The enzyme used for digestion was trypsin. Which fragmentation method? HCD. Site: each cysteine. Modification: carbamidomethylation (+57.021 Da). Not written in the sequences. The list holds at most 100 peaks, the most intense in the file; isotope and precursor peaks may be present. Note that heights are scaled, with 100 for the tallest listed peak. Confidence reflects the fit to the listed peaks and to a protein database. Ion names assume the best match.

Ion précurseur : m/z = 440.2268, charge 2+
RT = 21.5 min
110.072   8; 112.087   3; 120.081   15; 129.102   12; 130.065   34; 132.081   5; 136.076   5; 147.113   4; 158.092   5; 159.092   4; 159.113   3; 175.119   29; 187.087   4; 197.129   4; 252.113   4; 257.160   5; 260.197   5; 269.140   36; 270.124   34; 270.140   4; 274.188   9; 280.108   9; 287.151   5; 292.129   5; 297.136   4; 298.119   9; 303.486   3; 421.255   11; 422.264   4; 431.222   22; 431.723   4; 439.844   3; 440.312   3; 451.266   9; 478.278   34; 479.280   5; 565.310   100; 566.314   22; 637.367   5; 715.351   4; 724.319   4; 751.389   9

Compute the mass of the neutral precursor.
878.439 Da, which is the difference m/z − 1.00728 multiplied by 2.

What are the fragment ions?
175.12 y1, 274.19 y2, 421.26 y3, 478.28 y4, 565.31 y5, 751.39 y6, 158.09 y1-NH3, 257.16 y2-NH3, 297.14 b2-H2O, 298.12 b2-NH3, 287.15 a2, 431.22 parent-H2O++, 292.13 internal SGF, 112.09 immonium R-NH3, 120.08 immonium F, 159.09 immonium W, 431.72 parent-H2O++ 13C, 479.28 y4 13C, 566.31 y5 13C

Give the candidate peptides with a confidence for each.
QWSGFVR - 0.99

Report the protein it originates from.
Phospholipid scramblase 1 (Plscr1, Q9JJ00), residues 271 to 277.

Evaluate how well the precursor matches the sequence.
Compared with the calculated m/z (440.2272), the error amounts to -1.0 ppm.

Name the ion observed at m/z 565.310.
m/z 565.310: y5, the last 5 residues (SGFVR), charge 1+.